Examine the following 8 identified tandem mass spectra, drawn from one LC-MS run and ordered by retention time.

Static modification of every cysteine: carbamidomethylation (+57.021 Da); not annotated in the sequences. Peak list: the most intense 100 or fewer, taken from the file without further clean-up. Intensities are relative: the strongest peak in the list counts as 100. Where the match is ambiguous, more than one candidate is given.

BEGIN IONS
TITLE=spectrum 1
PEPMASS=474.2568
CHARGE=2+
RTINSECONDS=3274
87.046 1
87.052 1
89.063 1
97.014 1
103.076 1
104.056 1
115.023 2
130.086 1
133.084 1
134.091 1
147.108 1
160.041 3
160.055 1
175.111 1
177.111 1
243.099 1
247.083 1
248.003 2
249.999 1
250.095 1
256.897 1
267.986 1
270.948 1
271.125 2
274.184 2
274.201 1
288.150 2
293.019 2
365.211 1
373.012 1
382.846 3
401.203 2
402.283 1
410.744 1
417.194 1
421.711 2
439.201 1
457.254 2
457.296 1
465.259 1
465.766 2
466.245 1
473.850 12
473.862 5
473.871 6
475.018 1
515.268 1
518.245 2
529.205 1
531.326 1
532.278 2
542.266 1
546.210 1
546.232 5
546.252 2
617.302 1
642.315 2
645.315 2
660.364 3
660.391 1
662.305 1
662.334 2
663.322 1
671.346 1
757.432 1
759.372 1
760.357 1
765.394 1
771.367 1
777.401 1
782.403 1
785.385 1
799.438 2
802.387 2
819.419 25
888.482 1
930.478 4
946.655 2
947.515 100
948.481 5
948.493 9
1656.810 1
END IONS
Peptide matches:
1. MREEVRK, probability 0.90
Share of listed intensity explained: 48%
Cleavages seen: 5 of 6
Explained peaks:
130.086 → y1-NH3
271.125 → b2-NH3
288.150 → b2
401.203 → b6²⁺
402.283 → y3
417.194 → b3
465.259 → p-H2O²⁺
529.205 → b4-NH3
531.326 → y4
546.232 → b4
645.315 → b5
660.364 → y5
799.438 → y6-NH3
947.515 → p

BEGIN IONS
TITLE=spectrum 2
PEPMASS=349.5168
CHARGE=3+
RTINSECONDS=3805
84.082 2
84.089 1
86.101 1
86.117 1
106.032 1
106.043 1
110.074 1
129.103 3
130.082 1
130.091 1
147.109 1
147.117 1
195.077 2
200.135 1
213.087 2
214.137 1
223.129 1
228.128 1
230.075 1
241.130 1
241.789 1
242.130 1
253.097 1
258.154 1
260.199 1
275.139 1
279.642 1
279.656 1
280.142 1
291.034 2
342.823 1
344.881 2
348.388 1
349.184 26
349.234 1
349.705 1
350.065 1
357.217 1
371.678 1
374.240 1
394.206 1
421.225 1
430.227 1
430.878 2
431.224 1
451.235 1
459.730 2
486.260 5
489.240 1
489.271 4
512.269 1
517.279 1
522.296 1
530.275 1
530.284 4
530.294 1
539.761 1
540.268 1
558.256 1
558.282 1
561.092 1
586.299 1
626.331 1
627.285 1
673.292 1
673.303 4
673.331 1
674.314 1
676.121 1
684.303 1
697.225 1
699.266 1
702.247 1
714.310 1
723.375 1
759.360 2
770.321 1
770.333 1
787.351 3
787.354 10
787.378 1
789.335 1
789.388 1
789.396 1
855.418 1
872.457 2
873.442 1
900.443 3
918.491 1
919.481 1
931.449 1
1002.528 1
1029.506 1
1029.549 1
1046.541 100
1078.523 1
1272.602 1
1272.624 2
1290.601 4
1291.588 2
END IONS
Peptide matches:
1. TRYHDNLK, probability 0.90
Share of listed intensity explained: 56%
Cleavages seen: 6 of 7
Explained peaks:
84.082 → imm K-NH3
110.074 → imm H
129.103 → y1-H2O
241.130 → b2-NH3
258.154 → b2
260.199 → y2
279.642 → b4²⁺
280.142 → b4²⁺ iso1
357.217 → y3-NH3
374.240 → y3
421.225 → b3
489.271 → y4
530.284 → a4
540.268 → b4-H2O
558.282 → b4
626.331 → y5
673.303 → b5
759.360 → a6
770.333 → b6-NH3
787.351 → b6
789.396 → y6
900.443 → b7
1046.541 → p

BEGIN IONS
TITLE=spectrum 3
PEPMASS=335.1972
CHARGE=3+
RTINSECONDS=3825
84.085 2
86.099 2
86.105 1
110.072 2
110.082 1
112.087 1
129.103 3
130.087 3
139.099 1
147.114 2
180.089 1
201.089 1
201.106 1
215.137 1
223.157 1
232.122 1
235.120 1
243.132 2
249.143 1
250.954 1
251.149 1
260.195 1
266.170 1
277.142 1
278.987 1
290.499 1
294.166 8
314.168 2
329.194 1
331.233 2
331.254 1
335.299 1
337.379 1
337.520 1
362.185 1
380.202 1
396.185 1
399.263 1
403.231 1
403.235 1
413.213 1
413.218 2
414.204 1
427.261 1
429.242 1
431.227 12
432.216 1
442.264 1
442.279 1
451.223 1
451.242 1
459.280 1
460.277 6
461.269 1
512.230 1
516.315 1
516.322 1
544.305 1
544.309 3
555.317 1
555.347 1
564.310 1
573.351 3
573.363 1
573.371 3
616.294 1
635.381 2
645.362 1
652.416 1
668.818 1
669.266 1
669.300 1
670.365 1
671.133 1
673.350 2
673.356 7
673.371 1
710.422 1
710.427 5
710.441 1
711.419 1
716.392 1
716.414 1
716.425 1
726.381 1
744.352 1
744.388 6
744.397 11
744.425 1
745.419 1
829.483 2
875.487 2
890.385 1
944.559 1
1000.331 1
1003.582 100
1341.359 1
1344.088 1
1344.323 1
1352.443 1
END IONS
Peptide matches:
1. RHHLEAIK, probability 0.99
Share of listed intensity explained: 76%
Cleavages seen: 6 of 7
From protein: Valine--tRNA ligase (valS, A0A518YE24)
Explained peaks:
86.099 → imm L/I
110.072 → imm H
112.087 → imm R-NH3
129.103 → y1-H2O
130.087 → y1-NH3
147.114 → y1
260.195 → y2
266.170 → a2
277.142 → b2-NH3
294.166 → b2
314.168 → internal LEA
329.194 → p-H2O³⁺
331.233 → y3
403.231 → a3
413.218 → b3-H2O
414.204 → b3-NH3
429.242 → b7²⁺
431.227 → b3
442.264 → y4-H2O
460.277 → y4
516.315 → a4
544.309 → b4
555.347 → y5-H2O
573.351 → y5
645.362 → a5
673.356 → b5
710.427 → y6
716.392 → a6
726.381 → b6-H2O
744.388 → b6
829.483 → y7-H2O
1003.582 → p

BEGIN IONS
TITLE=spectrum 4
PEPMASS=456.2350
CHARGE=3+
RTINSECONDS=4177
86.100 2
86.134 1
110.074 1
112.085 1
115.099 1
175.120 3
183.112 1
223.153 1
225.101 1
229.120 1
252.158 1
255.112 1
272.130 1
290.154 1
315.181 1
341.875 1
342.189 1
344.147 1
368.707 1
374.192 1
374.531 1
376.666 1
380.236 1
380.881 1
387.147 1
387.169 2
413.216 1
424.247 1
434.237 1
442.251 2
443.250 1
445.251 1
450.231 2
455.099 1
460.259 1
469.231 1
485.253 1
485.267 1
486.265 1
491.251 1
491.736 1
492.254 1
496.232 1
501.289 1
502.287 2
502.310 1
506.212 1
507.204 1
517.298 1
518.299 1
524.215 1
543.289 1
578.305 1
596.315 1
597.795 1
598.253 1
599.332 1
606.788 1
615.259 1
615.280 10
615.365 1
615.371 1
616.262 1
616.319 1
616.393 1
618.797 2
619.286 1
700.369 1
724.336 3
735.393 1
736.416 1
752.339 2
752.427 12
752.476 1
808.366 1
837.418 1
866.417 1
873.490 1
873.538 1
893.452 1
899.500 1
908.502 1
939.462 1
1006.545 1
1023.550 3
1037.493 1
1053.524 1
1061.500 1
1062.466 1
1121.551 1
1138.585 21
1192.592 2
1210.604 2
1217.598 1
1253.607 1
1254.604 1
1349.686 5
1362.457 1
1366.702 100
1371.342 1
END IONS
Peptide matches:
1. IDDRDHLGNRR, probability 0.99
Share of listed intensity explained: 75%
Cleavages seen: 8 of 10
From protein: Bifunctional DNA-directed RNA polymerase subunit beta-beta' (rpoBC, O25806)
Explained peaks:
86.100 → imm L/I
110.074 → imm H
175.120 → y1
229.120 → b2
344.147 → b3
376.666 → b6²⁺
434.237 → y7²⁺
450.231 → p-H2O³⁺
485.253 → y4-NH3
502.287 → y4
598.253 → b5-NH3
615.280 → b5
615.365 → y5
618.797 → y10-NH3²⁺
724.336 → a6
735.393 → y6-NH3
752.339 → b6
752.427 → y6
1006.545 → y8-NH3
1023.550 → y8
1121.551 → y9-NH3
1138.585 → y9
1192.592 → b10
1253.607 → y10
1254.604 → y10 iso1
1366.702 → p

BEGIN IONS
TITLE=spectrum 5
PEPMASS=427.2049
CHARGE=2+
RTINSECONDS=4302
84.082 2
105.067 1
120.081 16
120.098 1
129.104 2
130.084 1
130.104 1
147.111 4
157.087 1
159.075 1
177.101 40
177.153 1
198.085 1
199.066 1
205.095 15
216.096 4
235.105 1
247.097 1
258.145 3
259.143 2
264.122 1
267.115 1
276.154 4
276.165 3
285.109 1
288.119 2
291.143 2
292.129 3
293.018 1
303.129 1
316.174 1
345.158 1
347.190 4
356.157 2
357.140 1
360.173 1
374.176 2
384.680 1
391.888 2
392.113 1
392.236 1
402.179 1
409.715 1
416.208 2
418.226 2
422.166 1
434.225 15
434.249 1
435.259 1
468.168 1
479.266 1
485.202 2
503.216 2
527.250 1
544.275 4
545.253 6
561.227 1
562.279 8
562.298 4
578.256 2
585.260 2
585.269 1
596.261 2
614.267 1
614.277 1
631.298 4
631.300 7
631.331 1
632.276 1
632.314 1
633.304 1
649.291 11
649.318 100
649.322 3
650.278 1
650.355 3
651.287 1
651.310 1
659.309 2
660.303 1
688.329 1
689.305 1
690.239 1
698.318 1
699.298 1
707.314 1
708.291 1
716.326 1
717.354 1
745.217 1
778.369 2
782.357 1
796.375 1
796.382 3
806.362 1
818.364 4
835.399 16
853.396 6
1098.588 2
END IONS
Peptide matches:
1. GFSQSAEK, probability 0.99
Share of listed intensity explained: 68%
Cleavages seen: 7 of 7
Explained peaks:
120.081 → imm F
130.084 → y1-NH3
147.111 → y1
159.075 → internal SA
177.101 → a2
198.085 → internal SQ-H2O
205.095 → b2
216.096 → internal SQ
235.105 → internal FS
258.145 → y2-H2O
276.154 → y2
288.119 → internal SAE
292.129 → b3
303.129 → internal SQS
347.190 → y3
402.179 → b4-H2O
416.208 → y4-H2O
434.225 → y4
544.275 → y5-H2O
545.253 → y5-NH3
561.227 → b6-NH3
562.279 → y5
578.256 → b6
631.300 → y6-H2O
632.276 → y6-NH3
649.318 → y6
778.369 → y7-H2O
796.382 → y7
853.396 → p

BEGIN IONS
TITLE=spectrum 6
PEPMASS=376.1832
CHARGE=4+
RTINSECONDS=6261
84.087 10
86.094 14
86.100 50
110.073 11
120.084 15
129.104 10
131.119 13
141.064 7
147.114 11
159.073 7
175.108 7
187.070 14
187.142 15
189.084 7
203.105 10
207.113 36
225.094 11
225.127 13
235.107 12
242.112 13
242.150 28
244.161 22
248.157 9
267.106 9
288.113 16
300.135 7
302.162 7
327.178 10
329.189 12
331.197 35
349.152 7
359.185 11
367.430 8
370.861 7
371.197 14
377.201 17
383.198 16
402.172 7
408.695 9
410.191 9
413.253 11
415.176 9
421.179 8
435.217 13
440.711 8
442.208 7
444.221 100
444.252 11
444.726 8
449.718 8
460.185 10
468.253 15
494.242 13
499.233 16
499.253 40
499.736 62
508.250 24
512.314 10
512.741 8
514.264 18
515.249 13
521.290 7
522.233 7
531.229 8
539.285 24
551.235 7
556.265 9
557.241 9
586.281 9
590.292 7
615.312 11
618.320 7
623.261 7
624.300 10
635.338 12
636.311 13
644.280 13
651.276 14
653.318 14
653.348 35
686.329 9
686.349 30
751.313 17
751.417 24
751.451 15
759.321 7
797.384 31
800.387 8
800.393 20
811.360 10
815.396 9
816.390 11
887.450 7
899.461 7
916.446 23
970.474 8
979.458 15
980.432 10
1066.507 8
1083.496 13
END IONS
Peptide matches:
1. ADTINATEATHETK, probability 0.99
Share of listed intensity explained: 20%
Cleavages seen: 10 of 13
Explained peaks:
86.094 → imm L/I
110.073 → imm H
129.104 → y1-H2O
147.114 → y1
187.070 → b2
248.157 → y2
288.113 → b3
383.198 → b4-H2O
449.718 → y8-H2O²⁺
494.242 → y9²⁺
514.264 → y4
515.249 → b5
586.281 → b6
615.312 → y5
686.349 → y6
797.384 → y7-H2O
815.396 → y7
816.390 → b8
916.446 → y8
1083.496 → y10-H2O

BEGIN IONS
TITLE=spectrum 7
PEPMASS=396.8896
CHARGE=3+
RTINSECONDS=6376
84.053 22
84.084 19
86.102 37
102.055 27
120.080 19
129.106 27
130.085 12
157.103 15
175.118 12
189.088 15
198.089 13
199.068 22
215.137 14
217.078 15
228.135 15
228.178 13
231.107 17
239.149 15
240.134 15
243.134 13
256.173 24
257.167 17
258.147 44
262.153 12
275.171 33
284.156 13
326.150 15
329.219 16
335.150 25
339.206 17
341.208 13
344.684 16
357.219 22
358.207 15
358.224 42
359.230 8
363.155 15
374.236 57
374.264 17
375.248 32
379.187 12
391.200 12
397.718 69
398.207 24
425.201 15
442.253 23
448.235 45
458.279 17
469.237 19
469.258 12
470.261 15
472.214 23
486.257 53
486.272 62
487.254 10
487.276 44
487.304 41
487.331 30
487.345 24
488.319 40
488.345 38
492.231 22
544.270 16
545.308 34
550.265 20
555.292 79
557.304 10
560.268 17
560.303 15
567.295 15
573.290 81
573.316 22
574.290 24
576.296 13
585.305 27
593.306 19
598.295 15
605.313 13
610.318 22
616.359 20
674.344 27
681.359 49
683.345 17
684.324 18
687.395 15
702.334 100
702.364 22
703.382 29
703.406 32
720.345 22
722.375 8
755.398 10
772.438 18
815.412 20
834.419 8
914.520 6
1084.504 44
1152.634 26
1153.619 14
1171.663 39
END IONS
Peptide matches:
1. RVTESELVQK, probability 0.99
Share of listed intensity explained: 33%
Cleavages seen: 7 of 9
From protein: CDP-diacylglycerol pyrophosphatase (cdh, Q48248)
Explained peaks:
102.055 → imm E
120.080 → b2-NH3²⁺
130.085 → y1-NH3
228.178 → a2
239.149 → b2-NH3
256.173 → b2
258.147 → y2-NH3
275.171 → y2
339.206 → b3-H2O
357.219 → b3
374.236 → y3
469.237 → b4-NH3
486.272 → b4
487.331 → y4
555.292 → b5-H2O
573.290 → b5
574.290 → b5 iso1
616.359 → y5
674.344 → a6
684.324 → b6-H2O
702.334 → b6
703.406 → y6
815.412 → b7

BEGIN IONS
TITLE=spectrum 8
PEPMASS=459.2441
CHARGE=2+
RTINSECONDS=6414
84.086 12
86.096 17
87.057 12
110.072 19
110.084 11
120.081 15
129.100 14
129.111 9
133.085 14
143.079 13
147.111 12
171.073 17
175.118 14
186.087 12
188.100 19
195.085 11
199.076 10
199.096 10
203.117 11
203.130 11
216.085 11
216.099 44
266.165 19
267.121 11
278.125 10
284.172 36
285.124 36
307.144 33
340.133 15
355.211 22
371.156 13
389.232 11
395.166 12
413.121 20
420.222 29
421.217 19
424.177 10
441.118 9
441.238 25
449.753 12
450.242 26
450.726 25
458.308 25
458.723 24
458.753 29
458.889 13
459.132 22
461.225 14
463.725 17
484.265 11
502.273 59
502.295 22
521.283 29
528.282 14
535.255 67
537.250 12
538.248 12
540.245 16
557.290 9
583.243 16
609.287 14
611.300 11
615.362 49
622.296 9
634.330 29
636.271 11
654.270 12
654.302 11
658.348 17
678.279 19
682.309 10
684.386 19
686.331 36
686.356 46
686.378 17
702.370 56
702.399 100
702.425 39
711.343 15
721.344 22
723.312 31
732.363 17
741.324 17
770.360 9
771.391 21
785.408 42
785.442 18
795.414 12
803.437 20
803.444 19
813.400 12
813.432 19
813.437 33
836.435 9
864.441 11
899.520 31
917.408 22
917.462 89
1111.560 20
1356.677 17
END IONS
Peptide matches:
1. NTSIFAHK, probability 0.99
Share of listed intensity explained: 29%
Cleavages seen: 7 of 7
Explained peaks:
86.096 → imm L/I
87.057 → a1
110.072 → imm H
120.081 → imm F
147.111 → y1
188.100 → a2
199.076 → b2-NH3
216.099 → b2
284.172 → y2
285.124 → b3-H2O
355.211 → y3
450.242 → p-H2O²⁺
450.726 → p-NH3²⁺
484.265 → y4-H2O
502.273 → y4
615.362 → y5
634.330 → b6
684.386 → y6-H2O
702.399 → y6
771.391 → b7
785.442 → y7-H2O
803.444 → y7

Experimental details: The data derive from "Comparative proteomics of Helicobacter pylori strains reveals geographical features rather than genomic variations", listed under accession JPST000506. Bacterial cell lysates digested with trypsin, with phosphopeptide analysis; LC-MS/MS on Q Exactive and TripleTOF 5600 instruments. Conditions of this sample: organism: Helicobacter pylori. The proteins underwent trypsin digestion.